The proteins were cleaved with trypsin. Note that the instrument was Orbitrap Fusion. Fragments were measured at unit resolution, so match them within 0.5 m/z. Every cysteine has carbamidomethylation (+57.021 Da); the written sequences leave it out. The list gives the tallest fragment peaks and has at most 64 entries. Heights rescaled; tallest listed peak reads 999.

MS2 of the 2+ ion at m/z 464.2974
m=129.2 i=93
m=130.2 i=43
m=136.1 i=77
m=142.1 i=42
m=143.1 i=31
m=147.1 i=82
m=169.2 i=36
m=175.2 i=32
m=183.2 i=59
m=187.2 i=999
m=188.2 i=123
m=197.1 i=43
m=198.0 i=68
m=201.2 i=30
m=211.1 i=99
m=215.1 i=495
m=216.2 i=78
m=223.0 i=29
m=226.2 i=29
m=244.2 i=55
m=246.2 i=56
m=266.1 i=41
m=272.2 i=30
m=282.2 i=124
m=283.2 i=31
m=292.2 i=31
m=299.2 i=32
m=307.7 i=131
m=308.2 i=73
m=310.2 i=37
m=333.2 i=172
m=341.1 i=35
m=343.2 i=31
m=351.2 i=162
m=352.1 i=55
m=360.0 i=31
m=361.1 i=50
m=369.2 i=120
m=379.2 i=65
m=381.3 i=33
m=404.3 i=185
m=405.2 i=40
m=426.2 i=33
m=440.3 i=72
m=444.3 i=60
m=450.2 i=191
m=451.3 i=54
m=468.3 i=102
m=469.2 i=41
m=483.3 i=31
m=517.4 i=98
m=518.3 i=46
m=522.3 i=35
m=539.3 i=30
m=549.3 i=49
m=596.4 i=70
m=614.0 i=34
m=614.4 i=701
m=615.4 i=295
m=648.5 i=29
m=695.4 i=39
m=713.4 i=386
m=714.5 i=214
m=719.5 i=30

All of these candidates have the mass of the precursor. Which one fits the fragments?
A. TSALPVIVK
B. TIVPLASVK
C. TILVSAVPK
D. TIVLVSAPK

B fits best. How many b and y ions does each candidate match? 2 for A, 9 for B, 5 for C and 7 for D.

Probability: 0.99
Peak assignments: 129.2 -> y1-H2O+, 147.1 -> y1+, 187.2 -> a2+, 197.1 -> b2-H2O+, 215.1 -> b2+, 246.2 -> y2+, 307.7 -> y6++, 333.2 -> y3+, 404.3 -> y4+, 405.2 -> y4+ 13C, 517.4 -> y5+, 518.3 -> y5+ 13C, 596.4 -> y6-H2O+, 614.4 -> y6+, 615.4 -> y6+ 13C, 713.4 -> y7+, 714.5 -> y7+ 13C